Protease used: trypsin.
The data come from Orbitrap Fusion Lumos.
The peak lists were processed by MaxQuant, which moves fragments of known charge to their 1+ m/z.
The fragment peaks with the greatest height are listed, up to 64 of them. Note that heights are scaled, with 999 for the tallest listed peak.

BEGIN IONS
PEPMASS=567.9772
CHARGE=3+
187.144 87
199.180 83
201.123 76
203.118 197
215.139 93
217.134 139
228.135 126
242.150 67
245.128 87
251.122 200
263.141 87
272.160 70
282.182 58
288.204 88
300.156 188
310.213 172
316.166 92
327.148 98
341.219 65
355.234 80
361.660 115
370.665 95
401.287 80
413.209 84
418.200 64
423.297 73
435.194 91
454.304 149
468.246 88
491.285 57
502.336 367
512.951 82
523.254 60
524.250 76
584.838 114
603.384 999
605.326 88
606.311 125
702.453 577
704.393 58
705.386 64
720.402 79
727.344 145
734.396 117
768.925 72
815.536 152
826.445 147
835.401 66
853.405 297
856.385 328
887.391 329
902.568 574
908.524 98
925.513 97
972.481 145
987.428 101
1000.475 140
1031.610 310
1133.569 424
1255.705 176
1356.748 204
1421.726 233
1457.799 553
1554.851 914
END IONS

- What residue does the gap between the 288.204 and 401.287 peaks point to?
  It works out to 113.083, which fits leucine or isoleucine (L/I) (residue mass 113.084).

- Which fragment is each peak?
  internal TL-CO (187.144), internal SL (201.123), internal TL (215.139), a2 (217.134), b2 (245.128), y2 (288.204), internal PTT (300.156), y3 (401.287), b8-H2O++ (435.194), y4 (502.336), internal PTTSH (524.250), y10++ (584.838), y5 (603.384), y6 (702.453), y13-H2O++ (720.402), y14-H2O++ (768.925), y7 (815.536), b8 (887.391), y8 (902.568), a9 (972.481), b9 (1000.475), y9 (1031.610), y11 (1255.705), y12 (1356.748), y13 (1457.799), y14 (1554.851)

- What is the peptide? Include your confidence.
  FPTTSHESLVTTLLR (confidence 0.99)

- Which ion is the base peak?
  That peak, m/z 603.384, is y5: the last 5 residues (TTLLR), charge 1+.

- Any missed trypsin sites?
  No missed sites.

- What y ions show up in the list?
  y2, y3, y4, y5, y6, y7, y8, y9, y10, y11, y12, y13 and y14.